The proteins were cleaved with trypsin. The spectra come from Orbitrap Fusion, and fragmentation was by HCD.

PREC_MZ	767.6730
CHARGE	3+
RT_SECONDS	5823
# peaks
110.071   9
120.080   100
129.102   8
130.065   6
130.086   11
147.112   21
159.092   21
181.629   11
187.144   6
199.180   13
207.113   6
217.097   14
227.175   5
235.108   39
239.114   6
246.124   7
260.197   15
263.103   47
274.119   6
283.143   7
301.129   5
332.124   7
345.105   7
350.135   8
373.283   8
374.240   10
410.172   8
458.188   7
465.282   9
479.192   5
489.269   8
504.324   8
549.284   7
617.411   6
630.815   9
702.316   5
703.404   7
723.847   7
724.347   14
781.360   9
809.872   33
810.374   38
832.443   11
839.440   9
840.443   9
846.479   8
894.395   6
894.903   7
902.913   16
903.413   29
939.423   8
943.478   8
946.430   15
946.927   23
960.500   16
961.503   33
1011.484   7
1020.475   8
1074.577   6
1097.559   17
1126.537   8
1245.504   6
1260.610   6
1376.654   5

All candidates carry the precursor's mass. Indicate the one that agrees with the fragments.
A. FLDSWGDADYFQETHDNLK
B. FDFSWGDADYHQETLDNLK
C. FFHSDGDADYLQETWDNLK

Choice B (FDFSWGDADYHQETLDNLK). b and y ions matched in the spectrum: 4 for A, 17 for B and 4 for C.

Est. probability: 99%
Ion assignments: y1 (147.112) | y2 (260.197) | y3 (374.240) | y4 (489.269) | y6 (703.404) | y7 (832.443) | y8 (960.500) | y9 (1097.559) | y9 2+ (549.284) | y10 2+ (630.815) | y12 2+ (723.847) | y13 2+ (781.360) | y14 2+ (809.872) | y15 2+ (902.913) | y16 2+ (946.430) | b2 (263.103) | b3 (410.172) | y1-H2O (129.102) | y1-NH3 (130.086) | y8-NH3 (943.478) | y15-NH3 2+ (894.395) | b4-H2O (479.192) | a2 (235.108) | int(SW-CO) (246.124) | int(SW) (274.119) | int(YH) (301.129) | int(DFS-H2O) (332.124) | int(DFS) (350.135) | Imm-H (110.071) | Imm-F (120.080) | Imm-W (159.092) | y14 2+ M+1 (810.374) | y15-NH3 2+ M+1 (894.903) | y15 2+ M+1 (903.413) | y16 2+ M+1 (946.927)